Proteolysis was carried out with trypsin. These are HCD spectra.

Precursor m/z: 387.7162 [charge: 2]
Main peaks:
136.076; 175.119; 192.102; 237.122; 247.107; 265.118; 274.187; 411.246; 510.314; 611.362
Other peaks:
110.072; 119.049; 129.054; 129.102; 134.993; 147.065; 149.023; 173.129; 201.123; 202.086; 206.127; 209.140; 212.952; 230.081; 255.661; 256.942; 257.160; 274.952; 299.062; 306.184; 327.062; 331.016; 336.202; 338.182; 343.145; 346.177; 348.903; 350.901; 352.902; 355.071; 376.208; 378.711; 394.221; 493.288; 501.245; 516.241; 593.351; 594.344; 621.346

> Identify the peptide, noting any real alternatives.
YTVHVR (99%)

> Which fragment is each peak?
110.07	imm H
136.08	imm Y
173.13	TV-CO internal
175.12	y1+
201.12	TV internal
237.12	a2+
247.11	b2-H2O+
255.66	y4++
257.16	y2-NH3+
265.12	b2+
274.19	y2+
306.18	y5++
336.20	VHV internal
338.18	TVH internal
346.18	b3-H2O+
378.71	precursor-H2O++
394.22	y3-NH3+
411.25	y3+
493.29	y4-NH3+
501.25	b4+
510.31	y4+
593.35	y5-H2O+
611.36	y5+

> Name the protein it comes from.
Histidine ammonia-lyase (HAL, P42357), residues 4 to 9; the same sequence is also encoded elsewhere (other genes: 1).

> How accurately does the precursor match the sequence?
We calculate m/z 387.7165, so the error is -0.7 ppm.